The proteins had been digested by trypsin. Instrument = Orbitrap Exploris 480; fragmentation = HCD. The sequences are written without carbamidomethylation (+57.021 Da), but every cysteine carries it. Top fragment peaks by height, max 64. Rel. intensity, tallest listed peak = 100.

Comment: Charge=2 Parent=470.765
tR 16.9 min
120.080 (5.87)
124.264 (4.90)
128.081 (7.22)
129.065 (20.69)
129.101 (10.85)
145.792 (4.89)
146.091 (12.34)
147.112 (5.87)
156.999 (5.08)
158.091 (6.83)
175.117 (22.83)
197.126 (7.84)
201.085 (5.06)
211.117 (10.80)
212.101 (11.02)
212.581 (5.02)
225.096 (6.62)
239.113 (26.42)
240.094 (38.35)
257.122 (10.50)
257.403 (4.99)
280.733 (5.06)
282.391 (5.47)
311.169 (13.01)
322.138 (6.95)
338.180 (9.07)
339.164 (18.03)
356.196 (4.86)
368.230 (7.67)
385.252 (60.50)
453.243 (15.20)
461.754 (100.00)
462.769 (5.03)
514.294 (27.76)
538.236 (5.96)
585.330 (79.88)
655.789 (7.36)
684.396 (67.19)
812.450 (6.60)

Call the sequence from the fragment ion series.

The precursor ion (m/z 470.765, charge 2+) has a neutral mass of 939.515 Da.

y series read C-terminus first; origin at water plus a proton (19.018):
y1 175.117: +156.099 = R
y3 385.252: +210.135 = a gap that may be L/I + P (this step gives no order)
y4 514.294: +129.042 = E
y5 585.330: +71.036 = A
y6 684.396: +99.066 = V
y7 812.450: +128.054 = Q
Subtracting the last y ion from MH+: 128.07 = Q

Result: QQVAE<210.135>R, incomplete where a mass is shown.

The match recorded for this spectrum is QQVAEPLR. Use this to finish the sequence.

PL weighs 210.137, for the gap of 210.135.
The peptide's calculated mass is 939.514 Da.

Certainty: almost certain
Assigned peaks: 175.117 is y1+, 385.252 is y3+, 514.294 is y4+, 585.330 is y5+, 684.396 is y6+, 812.450 is y7+, 257.122 is b2+, 158.091 is y1-NH3+, 368.230 is y3-NH3+, 239.113 is b2-H2O+, 240.094 is b2-NH3+, 338.180 is b3-H2O+, 339.164 is b3-NH3+, 461.754 is precursor-H2O++, 201.085 is internal AE